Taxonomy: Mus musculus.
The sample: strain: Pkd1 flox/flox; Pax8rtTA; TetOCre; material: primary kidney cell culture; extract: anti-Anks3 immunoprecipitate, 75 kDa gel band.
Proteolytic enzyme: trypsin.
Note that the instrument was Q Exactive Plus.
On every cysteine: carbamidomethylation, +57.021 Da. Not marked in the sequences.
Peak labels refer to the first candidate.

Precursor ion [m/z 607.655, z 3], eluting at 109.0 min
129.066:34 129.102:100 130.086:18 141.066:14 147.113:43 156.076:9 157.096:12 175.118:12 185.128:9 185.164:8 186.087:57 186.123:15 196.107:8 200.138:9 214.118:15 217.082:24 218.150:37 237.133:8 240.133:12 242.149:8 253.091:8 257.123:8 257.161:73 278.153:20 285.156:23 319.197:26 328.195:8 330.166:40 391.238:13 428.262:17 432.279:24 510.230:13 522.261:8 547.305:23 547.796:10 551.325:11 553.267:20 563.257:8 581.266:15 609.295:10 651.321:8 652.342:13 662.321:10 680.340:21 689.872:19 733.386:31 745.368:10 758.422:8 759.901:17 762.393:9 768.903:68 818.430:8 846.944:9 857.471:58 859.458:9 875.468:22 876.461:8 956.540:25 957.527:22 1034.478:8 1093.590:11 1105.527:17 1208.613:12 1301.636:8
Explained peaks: 129.102 y(1)-H2O, 257.161 a(4), 768.903 y(15)++, 186.087 b(3), 147.113 y(1), 330.166 internal DLT, 218.150 y(2), 129.066 b(2), 733.386 y(14)++, 319.197 y(3), 432.279 y(4), 547.305 y(5), 285.156 b(4), 875.468 y(18)++, 957.527 y(9), 689.872 y(13)++, 130.086 y(1)-NH3, 759.901 y(15)-H2O++, 214.118 internal GGV, 652.342 y(12)-H2O++, 1208.613 y(11), 157.096 internal GV, 745.368 y(7), 547.796 y(10)++, 846.944 y(17)++, 200.138 y(2)-H2O, 237.133 internal HV, 818.430 y(16)++
Suggested sequence: AGGVASGLNHVLTN[Ammonia-loss]DLTAK
Certainty: 0.35
Not ruled out: AGGVASGLN[Ammonia-loss]HVLTNDLTAK 0.10; none of these 0.55
Measured neutral mass: 1819.943 Da